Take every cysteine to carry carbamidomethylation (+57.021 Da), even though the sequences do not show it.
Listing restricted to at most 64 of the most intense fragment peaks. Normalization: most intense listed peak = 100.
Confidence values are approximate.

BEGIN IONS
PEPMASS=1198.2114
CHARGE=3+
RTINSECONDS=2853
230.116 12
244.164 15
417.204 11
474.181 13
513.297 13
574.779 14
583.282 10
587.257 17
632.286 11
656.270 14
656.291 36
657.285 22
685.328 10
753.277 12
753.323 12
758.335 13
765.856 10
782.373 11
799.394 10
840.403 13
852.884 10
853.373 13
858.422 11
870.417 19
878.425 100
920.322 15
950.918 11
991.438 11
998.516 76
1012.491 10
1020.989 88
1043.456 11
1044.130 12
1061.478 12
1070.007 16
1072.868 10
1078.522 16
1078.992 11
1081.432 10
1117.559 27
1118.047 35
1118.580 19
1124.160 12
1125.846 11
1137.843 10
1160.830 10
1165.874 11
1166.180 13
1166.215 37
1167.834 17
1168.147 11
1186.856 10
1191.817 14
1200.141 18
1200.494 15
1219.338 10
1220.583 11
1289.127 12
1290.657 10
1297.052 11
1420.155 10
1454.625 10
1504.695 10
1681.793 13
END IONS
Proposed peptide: SQEELS(ph)PS(ph)PPLLNPSTPQSTESQPTTGEPATPK
Match confidence: 0.85
Lower-ranked matches: -
PTMs: phosphorylation on S6 and phosphorylation on S8
Chemical formula: C146H236N38O63P2
Calculated mass: 3591.5907 Da
Precursor mass error: +6.0 ppm
Cleavages seen: 9 of 32
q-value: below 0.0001
Measured neutral mass: 3591.612 Da
Annotated peaks: {"y2": 244.164, "y5": 513.297, "y10": 998.516, "y15 2+": 765.856, "y17 2+": 878.425, "y20 2+": 1020.989, "y27 2+": 1420.155, "b4": 474.181, "b5": 587.257, "y20-NH3 2+": 1012.491, "b6-H3PO4": 656.291, "b7-H3PO4": 753.323, "b8-H3PO4": 920.322, "b13-H3PO4": 1454.625, "int. PS(ph)PPLL": 685.328}

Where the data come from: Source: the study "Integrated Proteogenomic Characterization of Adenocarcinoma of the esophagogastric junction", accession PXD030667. Material from Homo sapiens was analysed. The digesting enzyme was trypsin. MS used: autoflex.